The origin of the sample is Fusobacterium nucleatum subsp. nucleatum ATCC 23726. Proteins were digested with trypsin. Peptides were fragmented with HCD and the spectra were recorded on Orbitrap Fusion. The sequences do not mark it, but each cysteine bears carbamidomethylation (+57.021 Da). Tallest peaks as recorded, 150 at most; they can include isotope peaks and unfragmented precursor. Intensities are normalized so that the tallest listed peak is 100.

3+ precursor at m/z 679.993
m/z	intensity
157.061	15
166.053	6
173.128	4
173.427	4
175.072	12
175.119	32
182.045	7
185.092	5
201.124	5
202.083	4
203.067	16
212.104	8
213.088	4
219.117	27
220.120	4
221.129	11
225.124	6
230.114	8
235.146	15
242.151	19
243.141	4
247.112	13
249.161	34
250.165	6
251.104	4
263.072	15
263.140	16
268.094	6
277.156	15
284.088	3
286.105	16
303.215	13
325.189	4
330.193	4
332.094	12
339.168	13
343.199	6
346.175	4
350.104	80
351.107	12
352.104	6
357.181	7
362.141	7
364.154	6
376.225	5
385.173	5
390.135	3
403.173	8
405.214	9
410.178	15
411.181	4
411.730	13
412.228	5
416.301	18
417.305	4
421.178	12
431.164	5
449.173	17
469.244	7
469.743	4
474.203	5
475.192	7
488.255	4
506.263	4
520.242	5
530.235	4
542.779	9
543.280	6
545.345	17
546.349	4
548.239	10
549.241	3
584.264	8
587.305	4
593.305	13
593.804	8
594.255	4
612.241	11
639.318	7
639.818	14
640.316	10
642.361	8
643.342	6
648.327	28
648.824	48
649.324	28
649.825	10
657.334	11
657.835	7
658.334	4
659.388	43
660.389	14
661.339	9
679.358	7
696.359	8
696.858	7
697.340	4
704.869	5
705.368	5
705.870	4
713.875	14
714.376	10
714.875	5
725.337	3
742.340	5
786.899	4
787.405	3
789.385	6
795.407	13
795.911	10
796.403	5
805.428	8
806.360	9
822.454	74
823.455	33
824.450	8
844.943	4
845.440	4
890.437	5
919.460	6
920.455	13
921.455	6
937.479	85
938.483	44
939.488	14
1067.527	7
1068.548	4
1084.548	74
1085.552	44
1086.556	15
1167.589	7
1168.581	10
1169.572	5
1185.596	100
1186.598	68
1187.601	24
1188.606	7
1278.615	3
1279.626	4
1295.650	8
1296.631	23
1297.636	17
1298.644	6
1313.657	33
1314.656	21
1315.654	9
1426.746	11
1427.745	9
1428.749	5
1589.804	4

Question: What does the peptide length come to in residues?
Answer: Its length is 16 residues.

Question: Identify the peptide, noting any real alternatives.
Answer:
1. SDM(+15.99)VYLQTFDYNELKR (prob. 99%)

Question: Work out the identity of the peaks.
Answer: y1 +R 175.119 | y2 +K 303.215 | y3 +L 416.301 | y4 +E 545.345 | y5 +N 659.388 | y6 +Y 822.454 | y6²⁺ 411.730 | y7 +D 937.479 | y7²⁺ 469.244 | y8 +F 1084.548 | y8²⁺ 542.779 | y9 +T 1185.596 | y9²⁺ 593.305 | y10 +Q 1313.657 | y10²⁺ 657.334 | y11 +L 1426.746 | y11²⁺ 713.875 | y12 +Y 1589.804 | y12²⁺ 795.407 | y13²⁺ +V 844.943 | b2 +SD 203.067 | b3 +M(+15.99) 350.104 | b4 +V 449.173 | b5 +Y 612.241 | y5-NH3 642.361 | y6-NH3 805.428 | y7-H2O 919.460 | y7-NH3 920.455 | y8-NH3 1067.527 | y9-H2O 1167.589 | y9-NH3 1168.581 | y10-H2O 1295.650 | y10-NH3 1296.631 | y10-H2O²⁺ 648.327 | y10-NH3²⁺ 648.824 | y11-H2O²⁺ 704.869 | y12-NH3²⁺ 786.899 | b3-CH4SO 286.105 | b3-H2O 332.094 | b4-CH4SO 385.173 | b4-H2O 431.164 | b5-CH4SO 548.239 | b7-CH4SO 789.385 | b8-CH4SO 890.437 | a2 175.072 | a4 421.178 | internal QT-H2O 212.104 | internal M(+15.99)V-CO 219.117 | internal QT 230.114 | internal VY-CO 235.146 | internal LQ 242.151 | internal M(+15.99)V 247.112 | internal YL-CO 249.161 | internal DM(+15.99) 263.072 | internal VY 263.140 | internal YL 277.156 | internal LQT-H2O 325.189 | internal NEL-H2O 339.168 | internal LQT 343.199 | internal NEL 357.181 | internal DM(+15.99)V 362.141 | internal TFD 364.154 | internal VYL 376.225 | internal YLQ 405.214 | internal M(+15.99)VY 410.178 | internal YLQT 506.263 | internal YNEL 520.242 | internal M(+15.99)V-CO iso1 220.120 | internal YL-CO iso1 250.165 | b3 iso1 351.107 | internal M(+15.99)VY iso1 411.181 | y3 iso1 417.305 | y7²⁺ iso1 469.743 | y8²⁺ iso1 543.280 | y4 iso1 546.349 | b5-CH4SO iso1 549.241 | y9²⁺ iso1 593.804 | y10-NH3²⁺ iso1 649.324 | y10-NH3²⁺ iso2 649.825 | y10²⁺ iso1 657.835 | y10²⁺ iso2 658.334 | y5 iso1 660.389 | y11-H2O²⁺ iso1 705.368 | y11-H2O²⁺ iso2 705.870 | y11²⁺ iso1 714.376 | y11²⁺ iso2 714.875 | y12-NH3²⁺ iso1 787.405 | y12²⁺ iso1 795.911 | y6 iso1 823.455 | y13²⁺ iso1 845.440 | y7-NH3 iso1 921.455 | y7 iso1 938.483 | y7 iso2 939.488 | y8 iso1 1085.552 | y8 iso2 1086.556 | y9 iso1 1186.598 | y9 iso2 1187.601 | y9 iso3 1188.606 | y10-NH3 iso1 1297.636 | y10-NH3 iso2 1298.644 | y10 iso1 1314.656 | y10 iso2 1315.654 | y11 iso1 1427.745 | y11 iso2 1428.749

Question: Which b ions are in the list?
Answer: b2, b3, b4 and b5.

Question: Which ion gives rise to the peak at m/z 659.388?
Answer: The identity of the m/z 659.388 peak is y5: the last 5 residues (NELKR), charge 1+.